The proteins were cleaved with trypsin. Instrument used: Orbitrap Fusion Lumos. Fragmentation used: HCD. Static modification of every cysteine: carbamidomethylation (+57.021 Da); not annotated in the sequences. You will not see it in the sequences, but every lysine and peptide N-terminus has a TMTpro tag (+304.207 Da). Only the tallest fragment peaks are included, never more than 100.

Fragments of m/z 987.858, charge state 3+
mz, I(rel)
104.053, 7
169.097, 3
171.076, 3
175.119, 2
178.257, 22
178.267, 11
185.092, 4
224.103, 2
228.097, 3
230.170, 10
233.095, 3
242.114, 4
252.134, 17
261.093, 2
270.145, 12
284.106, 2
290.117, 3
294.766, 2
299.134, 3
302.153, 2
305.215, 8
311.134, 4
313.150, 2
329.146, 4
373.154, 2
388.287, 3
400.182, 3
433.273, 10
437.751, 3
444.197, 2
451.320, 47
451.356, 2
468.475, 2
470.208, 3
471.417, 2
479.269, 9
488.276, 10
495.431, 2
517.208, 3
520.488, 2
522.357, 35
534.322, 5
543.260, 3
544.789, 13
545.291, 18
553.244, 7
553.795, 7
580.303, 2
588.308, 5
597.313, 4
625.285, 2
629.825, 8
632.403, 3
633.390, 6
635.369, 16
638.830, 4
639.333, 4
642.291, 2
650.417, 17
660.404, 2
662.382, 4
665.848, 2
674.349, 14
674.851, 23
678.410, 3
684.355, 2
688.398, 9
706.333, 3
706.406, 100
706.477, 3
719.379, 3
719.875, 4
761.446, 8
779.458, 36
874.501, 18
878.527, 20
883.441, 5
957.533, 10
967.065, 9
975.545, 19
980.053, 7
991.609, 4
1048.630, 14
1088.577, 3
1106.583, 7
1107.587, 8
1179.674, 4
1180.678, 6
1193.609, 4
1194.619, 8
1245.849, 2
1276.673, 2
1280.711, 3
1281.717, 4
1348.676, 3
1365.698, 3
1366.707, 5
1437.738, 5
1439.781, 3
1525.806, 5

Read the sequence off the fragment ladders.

A precursor at m/z 987.858 with charge 3+ means a neutral mass of 2960.552 Da.

Starting from water plus a proton (19.018), the y series reads from the C-terminus:
y1 451.320: +432.302 = K(+304.21)
y2 522.357: +71.037 = A
y3 650.417: +128.060 = Q
y4 779.458: +129.041 = E
y5 878.527: +99.069 = V
y6 991.609: +113.082 = L/I
y7 1048.630: +57.021 = G
y8 1179.674: +131.044 = M
y9 1280.711: +101.037 = T
y? 1525.806: +245.095 = perhaps M + N (order unknown)
Remainder from the last y ion to MH+: 1435.75 = an open gap

b-ion ladder, read starting at the N-terminus, from a single proton (1.007):
b1 433.273: +432.266 = Q with the terminal +304.21
b2 534.322: +101.049 = T
b3 635.369: +101.047 = T
b4 706.406: +71.037 = A
b6 874.501: +168.095 = perhaps A + P (order unknown)
b7 975.545: +101.044 = T
b8 1106.583: +131.038 = M
b9 1193.609: +87.026 = S
b11 1365.698: +172.089 = perhaps A + T (order unknown)

Between the cleavages of b 1365.698 and y 1525.806, by the precursor mass: 71.06 = A

That gives QTTA<gap 168.095>TMS<gap 172.089>A<gap 245.095>TMGLVEQAK; these steps do not settle the rest. Each L may be isoleucine.

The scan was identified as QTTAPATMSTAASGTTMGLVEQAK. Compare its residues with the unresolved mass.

168.095: PA, 168.090 by calculation
172.089: TA, 172.085 by calculation
245.095: SGT, 245.101 by calculation
Whole peptide: calculated 2960.544 Da, measured 2960.552.

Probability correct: 99%
Peak labels:
104.053,immonium M
169.097,int. AP
233.095,int. TM
252.134,int. TAP-H2O
270.145,int. TAP
290.117,int. TMG
302.153,int. MGL
305.215,whole tag
311.134,int. EQA-H2O
329.146,int. EQA
433.273,b1
451.320,y1
522.357,y2
534.322,b2
632.403,y3-H2O
633.390,y3-NH3
635.369,b3
650.417,y3
678.410,a4
688.398,b4-H2O
706.406,b4
761.446,y4-H2O
779.458,y4
874.501,b6
878.527,y5
957.533,b7-H2O
975.545,b7
991.609,y6
1048.630,y7
1088.577,b8-H2O
1106.583,b8
1107.587,b8 isotope
1179.674,y8
1180.678,y8 isotope
1193.609,b9
1280.711,y9
1281.717,y9 isotope
1348.676,b11-NH3
1365.698,b11
1366.707,b11 isotope
1525.806,y12